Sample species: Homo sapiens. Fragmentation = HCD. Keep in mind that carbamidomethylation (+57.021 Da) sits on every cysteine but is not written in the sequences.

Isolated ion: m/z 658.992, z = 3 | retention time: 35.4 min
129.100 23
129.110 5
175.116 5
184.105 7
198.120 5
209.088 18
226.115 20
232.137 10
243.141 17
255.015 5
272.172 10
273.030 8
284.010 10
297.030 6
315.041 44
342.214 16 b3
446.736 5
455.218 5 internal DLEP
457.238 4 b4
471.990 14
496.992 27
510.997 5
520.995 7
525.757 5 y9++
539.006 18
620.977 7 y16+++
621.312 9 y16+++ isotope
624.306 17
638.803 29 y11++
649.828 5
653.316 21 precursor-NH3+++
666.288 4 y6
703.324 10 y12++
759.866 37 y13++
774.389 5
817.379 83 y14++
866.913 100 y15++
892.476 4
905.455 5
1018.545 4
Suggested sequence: NKVDLEPEREVMSSEGR
Probability correct: 0.99
Other possibilities: -
PTMs: none
Molecular formula: C80H135N25O31S
Calculated mass: 1973.9477 Da
Backbone bonds with an ion: 8 of 16
Taxon: Homo sapiens
Precursor neutral mass: 1973.954 Da
Order not fixed by the main ion series: P7-E8, R9-V11, M12-R17